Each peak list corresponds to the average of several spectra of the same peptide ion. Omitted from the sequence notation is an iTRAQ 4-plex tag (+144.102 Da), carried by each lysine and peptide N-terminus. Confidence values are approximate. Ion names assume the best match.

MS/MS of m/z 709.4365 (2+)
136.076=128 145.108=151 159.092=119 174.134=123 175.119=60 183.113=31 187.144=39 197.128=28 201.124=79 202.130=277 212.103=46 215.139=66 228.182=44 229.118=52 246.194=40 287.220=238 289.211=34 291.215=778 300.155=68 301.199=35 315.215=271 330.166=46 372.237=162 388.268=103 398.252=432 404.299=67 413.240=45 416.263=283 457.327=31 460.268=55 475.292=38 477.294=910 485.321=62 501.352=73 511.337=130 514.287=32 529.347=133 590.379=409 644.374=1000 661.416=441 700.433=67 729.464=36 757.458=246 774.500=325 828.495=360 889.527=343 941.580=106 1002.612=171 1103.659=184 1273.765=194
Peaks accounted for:
| m/z | ion |
|---|---|
| 291.215 | y1 +K |
| 477.294 | y2 +W |
| 590.379 | y3 +L |
| 661.416 | y4 +A |
| 774.500 | y5 +I |
| 889.527 | y6 +D |
| 1002.612 | y7 +I |
| 1103.659 | y8 +T |
| 202.130 | b1 +G |
| 315.215 | b2 +I |
| 416.263 | b3 +T |
| 529.347 | b4 +I |
| 644.374 | b5 +D |
| 757.458 | b6 +I |
| 828.495 | b7 +A |
| 941.580 | b8 +L |
| 460.268 | y2-NH3 |
| 398.252 | b3-H2O |
| 511.337 | b4-H2O |
| 174.134 | a1 |
| 287.220 | a2 |
| 388.268 | a3 |
| 501.352 | a4 |
| 729.464 | a6 |
| 700.433 | precursor-H2O++ |
| 187.144 | internal IT-CO |
| 197.128 | internal IT-H2O |
| 201.124 | internal ID-CO |
| 215.139 | internal IT |
| 229.118 | internal ID |
| 300.155 | internal DIA |
| 330.166 | internal TID |
| 413.240 | internal IDIA |
| 159.092 | imm. W |
| 145.108 | whole tag |
Rank 1: GITIDIALWK [0.99]
PTMs: only the fixed ones; Formula: C62[13C]6H112N14[15N]2O16; Calculated mass: 1416.8584 Da

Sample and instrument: The sample derives from Plasmodium falciparum. Fragmentation | HCD.